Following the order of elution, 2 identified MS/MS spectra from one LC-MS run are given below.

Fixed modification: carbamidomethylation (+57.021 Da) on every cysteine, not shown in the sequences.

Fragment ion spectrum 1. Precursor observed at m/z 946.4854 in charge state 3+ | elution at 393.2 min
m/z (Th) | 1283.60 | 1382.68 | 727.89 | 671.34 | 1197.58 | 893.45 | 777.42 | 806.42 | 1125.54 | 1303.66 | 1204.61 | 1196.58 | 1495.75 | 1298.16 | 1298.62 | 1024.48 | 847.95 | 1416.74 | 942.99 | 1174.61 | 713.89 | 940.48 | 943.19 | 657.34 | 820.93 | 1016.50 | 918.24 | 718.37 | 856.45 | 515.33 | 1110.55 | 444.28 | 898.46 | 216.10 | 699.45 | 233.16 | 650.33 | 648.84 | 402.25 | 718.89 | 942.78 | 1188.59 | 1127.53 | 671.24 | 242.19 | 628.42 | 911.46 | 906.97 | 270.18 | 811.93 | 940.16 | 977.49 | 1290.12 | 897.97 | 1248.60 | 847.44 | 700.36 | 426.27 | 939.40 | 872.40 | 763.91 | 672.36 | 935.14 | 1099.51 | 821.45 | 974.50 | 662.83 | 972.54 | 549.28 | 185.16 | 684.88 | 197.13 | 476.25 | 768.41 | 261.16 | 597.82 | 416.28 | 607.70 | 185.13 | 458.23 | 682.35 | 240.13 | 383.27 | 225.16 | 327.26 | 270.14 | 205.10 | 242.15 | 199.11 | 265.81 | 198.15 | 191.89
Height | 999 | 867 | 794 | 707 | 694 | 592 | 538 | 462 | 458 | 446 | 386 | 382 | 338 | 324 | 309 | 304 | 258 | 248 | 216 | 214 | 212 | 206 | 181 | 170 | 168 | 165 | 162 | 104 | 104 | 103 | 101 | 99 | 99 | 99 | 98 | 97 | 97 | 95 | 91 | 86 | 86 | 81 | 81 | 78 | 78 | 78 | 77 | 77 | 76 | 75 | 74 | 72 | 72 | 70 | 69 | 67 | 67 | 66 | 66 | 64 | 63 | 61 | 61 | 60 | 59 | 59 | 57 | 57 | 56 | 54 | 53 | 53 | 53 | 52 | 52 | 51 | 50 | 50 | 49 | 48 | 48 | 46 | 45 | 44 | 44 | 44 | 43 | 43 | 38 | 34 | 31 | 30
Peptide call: KLTTPTYGDLNHLVSATMSGVTTCLR via the M+1 peak
Conf.: highly likely, 90%
Identified fragments: 199.11 (internal TP); 225.16 (b2-NH3); 242.19 (b2); 416.28 (a4); 426.27 (b4-H2O); 444.28 (b4); 549.28 (y4); 650.33 (y5); 662.83 (b12-NH3^2); 671.34 (b12^2); 718.89 (b13-H2O^2); 727.89 (b13^2); 768.41 (b14-H2O^2); 777.42 (b14^2); 806.42 (y7); 811.93 (b15-H2O^2); 820.93 (b15^2); 847.44 (b16-H2O^2); 847.95 (b16-NH3^2); 856.45 (b16^2); 893.45 (y8); 897.97 (b17-H2O^2); 898.46 (b17-NH3^2); 906.97 (b17^2); 940.16 (prec-H2O^3); 940.48 (prec-NH3^3); 977.49 (b9); 1016.50 (y19^2); 1024.48 (y9); 1125.54 (y10); 1188.59 (y22-NH3^2); 1196.58 (y11); 1197.58 (y11 13C); 1204.61 (b11); 1283.60 (y12); 1382.68 (y13); 1495.75 (y14)

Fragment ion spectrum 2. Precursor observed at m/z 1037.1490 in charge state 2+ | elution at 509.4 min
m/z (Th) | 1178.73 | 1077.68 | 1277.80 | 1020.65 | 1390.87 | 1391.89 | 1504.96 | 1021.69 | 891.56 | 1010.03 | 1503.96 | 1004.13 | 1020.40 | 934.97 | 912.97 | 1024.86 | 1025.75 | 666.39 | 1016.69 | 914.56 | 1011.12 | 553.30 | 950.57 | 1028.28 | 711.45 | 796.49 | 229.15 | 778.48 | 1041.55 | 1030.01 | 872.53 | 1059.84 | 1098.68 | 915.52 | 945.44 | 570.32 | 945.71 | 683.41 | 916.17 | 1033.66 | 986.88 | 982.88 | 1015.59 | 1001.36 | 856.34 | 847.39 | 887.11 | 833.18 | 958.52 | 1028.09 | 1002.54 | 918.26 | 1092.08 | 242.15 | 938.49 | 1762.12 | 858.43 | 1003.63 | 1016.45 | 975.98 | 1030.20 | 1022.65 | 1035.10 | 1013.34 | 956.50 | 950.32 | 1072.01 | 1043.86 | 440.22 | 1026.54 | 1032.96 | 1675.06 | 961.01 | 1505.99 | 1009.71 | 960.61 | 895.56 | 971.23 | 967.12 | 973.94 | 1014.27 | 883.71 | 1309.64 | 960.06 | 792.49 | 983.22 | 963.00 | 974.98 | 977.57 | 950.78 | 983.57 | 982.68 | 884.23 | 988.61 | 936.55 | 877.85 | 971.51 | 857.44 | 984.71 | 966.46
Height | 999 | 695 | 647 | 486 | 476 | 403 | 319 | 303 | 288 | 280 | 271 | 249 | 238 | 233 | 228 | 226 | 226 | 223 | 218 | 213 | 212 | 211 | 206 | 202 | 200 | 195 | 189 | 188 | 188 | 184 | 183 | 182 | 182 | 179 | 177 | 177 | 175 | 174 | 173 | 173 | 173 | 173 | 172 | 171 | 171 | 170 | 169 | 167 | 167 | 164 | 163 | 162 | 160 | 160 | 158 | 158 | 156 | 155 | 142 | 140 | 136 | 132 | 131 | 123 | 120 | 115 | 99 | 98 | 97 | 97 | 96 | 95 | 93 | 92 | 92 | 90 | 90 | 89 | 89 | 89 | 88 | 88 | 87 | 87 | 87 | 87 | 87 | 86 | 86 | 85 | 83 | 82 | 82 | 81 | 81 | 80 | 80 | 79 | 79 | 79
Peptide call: QLASGLLLVTGPLVLNRVPL
Conf.: highly likely, 90%
Precursor error: +5.4 ppm
Identified fragments: 229.15 (y2); 242.15 (b2); 440.22 (b5-NH3); 553.30 (b6-NH3); 570.32 (b6); 666.39 (b7-NH3); 683.41 (b7); 711.45 (y6); 778.48 (b8-H2O); 796.49 (b8); 872.53 (y17-NH3^2); 895.56 (b9); 914.56 (b18-NH3^2); 1003.63 (y9-NH3); 1020.65 (y9); 1077.68 (y10); 1178.73 (y11); 1277.80 (y12); 1390.87 (y13); 1503.96 (y14); 1504.96 (y14 13C)

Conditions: The sample was obtained from Homo sapiens. Sample details: material: cell lysate tryptic digest; method: 1D RP UHPLC-MS/MS, 600 min gradient. Fragmentation was done with HCD.